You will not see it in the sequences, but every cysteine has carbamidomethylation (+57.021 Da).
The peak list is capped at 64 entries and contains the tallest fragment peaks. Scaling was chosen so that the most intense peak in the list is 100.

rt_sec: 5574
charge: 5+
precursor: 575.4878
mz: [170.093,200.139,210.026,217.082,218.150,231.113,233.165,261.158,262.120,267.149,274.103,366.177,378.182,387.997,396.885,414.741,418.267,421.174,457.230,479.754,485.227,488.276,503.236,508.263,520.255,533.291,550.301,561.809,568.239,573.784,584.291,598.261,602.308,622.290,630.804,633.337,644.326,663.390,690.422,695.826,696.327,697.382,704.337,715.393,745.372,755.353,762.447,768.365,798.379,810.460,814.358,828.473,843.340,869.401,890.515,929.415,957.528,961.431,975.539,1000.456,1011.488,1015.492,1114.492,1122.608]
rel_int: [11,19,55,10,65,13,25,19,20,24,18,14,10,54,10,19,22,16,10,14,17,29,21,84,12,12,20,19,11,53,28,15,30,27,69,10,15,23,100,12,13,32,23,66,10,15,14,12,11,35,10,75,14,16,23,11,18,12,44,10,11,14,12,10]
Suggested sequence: EVHHVLIFFTDGAFNMGGRPDDTVAK, probability 0.99
Modified residues: none; Elemental formula: C129H193N35O38S; Calculated mass: 2872.3966 Da; Precursor mass error: +2.1 ppm; Explained intensity: 65%; Bonds covered: 17 of 25; Taxon: Salmo salar
Explained peaks:
218.150  y2
418.267  y4
533.291  y5
267.149  y5^2+
745.372  y7
479.754  y9^2+
508.263  y10^2+
573.784  y11^2+
630.804  y12^2+
704.337  y13^2+
768.365  y15^2+
366.177  b3
503.236  b4
602.308  b5
715.393  b6
828.473  b7
414.741  b7^2+
975.539  b8
488.276  b8^2+
1122.608  b9
561.809  b9^2+
200.139  y2-H2O
622.290  y12-NH3^2+
695.826  y13-NH3^2+
485.227  b4-H2O
584.291  b5-H2O
697.382  b6-H2O
810.460  b7-H2O
957.528  b8-H2O
217.082  internal TD
233.165  internal IF-CO
261.158  internal IF
262.120  internal FN
274.103  internal TDG
421.174  internal FTDG
696.327  y13-NH3^2+ M+1

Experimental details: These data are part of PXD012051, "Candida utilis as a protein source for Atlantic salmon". Sampled organism(s): Salmo salar. Recorded for this sample: material: blood plasma. Digest: trypsin. Spectrometer: Q Exactive.